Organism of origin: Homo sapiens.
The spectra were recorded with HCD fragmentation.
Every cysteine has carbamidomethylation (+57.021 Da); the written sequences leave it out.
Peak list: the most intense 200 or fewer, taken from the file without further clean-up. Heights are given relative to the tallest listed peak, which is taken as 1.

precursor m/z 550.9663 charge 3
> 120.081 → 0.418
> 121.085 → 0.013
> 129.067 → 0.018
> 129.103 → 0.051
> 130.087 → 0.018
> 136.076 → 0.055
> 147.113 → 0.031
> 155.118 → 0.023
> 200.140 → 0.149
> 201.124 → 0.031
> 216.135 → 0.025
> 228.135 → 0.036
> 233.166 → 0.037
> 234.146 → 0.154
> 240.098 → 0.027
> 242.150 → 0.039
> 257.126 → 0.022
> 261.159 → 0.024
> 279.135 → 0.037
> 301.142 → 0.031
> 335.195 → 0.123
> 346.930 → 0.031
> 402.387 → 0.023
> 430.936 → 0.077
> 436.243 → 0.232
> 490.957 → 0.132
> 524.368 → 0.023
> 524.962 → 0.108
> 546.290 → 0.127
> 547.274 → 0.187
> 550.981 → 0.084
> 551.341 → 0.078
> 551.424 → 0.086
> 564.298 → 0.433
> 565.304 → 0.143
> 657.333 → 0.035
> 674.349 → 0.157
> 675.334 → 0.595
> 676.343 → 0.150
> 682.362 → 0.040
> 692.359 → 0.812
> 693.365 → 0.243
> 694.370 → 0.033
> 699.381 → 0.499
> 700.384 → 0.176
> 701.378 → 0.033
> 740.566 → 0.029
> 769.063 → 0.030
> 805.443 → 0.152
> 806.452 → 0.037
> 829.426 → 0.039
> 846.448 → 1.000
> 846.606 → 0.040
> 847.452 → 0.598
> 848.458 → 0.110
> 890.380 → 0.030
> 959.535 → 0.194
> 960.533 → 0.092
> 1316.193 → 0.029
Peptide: VQRISDFLQQTTSK
P(correct): 99%
Mods: none
Formula: C71H119N21O24
Precursor error: +2.0 ppm
Share of listed intensity explained: 87%
Bond coverage: 9 of 13
Protein match: TBC1 domain family member 9 (TBC1D9, Q6ZT07)
Residues: 392-405
Order not shown by the fragments: V1-Q2, R3-D6
Interpreted peaks:
  147.113 y1
  234.146 y2
  335.195 y3
  436.243 y4
  564.298 y5
  692.359 y6
  805.443 y7
  228.135 b2
  699.381 b6
  846.448 b7
  959.535 b8
  129.103 y1-H2O
  130.087 y1-NH3
  216.135 y2-H2O
  546.290 y5-H2O
  547.274 y5-NH3
  674.349 y6-H2O
  675.334 y6-NH3
  682.362 b6-NH3
  829.426 b7-NH3
  200.140 a2
  201.124 int. IS
  233.166 int. FL-CO
  242.150 int. LQ
  257.126 int. QQ
  261.159 int. FL
  120.081 F immonium
  121.085 F immonium isotope
  565.304 y5 isotope
  676.343 y6-NH3 isotope
  693.365 y6 isotope
  694.370 y6 2nd isotope
  700.384 b6 isotope
  806.452 y7 isotope
  847.452 b7 isotope
  848.458 b7 2nd isotope
  960.533 b8 isotope